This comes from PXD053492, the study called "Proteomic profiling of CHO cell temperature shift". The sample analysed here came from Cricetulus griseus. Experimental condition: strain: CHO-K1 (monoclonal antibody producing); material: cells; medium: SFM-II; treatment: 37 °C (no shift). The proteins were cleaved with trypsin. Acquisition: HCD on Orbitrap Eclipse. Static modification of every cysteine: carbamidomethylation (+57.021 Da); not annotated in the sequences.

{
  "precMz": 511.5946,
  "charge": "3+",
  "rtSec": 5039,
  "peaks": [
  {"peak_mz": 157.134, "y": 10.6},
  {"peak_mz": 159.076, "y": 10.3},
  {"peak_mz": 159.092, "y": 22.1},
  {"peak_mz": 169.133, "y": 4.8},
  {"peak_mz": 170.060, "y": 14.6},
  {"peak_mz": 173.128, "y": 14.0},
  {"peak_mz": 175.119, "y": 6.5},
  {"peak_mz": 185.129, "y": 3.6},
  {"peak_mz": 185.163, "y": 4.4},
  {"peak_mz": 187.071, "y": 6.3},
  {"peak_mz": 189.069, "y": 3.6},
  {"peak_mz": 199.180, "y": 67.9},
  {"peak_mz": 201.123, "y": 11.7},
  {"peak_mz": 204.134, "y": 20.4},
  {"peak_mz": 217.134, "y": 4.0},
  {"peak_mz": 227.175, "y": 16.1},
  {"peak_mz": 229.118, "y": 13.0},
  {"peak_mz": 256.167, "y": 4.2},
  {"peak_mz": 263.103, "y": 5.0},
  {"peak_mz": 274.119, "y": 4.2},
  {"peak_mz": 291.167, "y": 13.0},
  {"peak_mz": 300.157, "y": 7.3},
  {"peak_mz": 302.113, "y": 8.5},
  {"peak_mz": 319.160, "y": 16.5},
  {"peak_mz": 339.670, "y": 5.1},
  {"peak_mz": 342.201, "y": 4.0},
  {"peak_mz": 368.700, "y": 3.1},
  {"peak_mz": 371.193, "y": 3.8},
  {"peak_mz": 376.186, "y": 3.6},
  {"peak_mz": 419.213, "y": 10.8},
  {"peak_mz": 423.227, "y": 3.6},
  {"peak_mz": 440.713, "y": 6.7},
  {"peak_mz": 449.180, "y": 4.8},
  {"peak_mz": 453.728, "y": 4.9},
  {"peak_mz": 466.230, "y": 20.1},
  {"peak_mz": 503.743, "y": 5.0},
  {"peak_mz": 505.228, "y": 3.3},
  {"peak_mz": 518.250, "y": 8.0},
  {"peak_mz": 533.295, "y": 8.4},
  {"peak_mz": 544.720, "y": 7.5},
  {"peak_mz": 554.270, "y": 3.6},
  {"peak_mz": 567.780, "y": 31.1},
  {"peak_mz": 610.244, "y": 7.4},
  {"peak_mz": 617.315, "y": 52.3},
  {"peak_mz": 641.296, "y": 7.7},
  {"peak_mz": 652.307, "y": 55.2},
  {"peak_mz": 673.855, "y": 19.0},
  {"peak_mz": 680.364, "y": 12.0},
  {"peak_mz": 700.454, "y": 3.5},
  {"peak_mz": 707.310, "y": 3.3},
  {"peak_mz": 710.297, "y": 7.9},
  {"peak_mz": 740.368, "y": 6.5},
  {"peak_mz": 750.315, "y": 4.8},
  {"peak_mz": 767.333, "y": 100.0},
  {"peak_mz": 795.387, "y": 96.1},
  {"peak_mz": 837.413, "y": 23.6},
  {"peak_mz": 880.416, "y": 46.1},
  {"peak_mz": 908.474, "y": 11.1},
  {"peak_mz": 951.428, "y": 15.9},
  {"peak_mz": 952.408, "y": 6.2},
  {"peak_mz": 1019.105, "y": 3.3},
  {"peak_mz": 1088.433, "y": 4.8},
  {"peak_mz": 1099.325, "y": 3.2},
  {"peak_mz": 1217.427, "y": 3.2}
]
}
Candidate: DAIVVELDREMSR (0.99)
Modified residues: none; Elemental formula: C63H109N19O23S; Precursor error: -2.9 ppm; Share of listed intensity explained: 16%; Bonds covered: 7 of 12; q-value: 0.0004; Neutral mass: 1531.762 Da
Interpreted peaks:
mz,ion
617.315,y10++
567.780,y9++
673.855,y11++
159.076,a2
518.250,y8++
300.157,b3
175.119,y1
187.071,b2
339.670,y5++
453.728,y7++
Apparently also in the isolation window: LIDFLESGK/2 at m/z 511.28, with y2 204.134, b2 227.175, y3 291.167, b3 342.201, y5 533.295, y6 680.364, y7 795.387, y8 908.474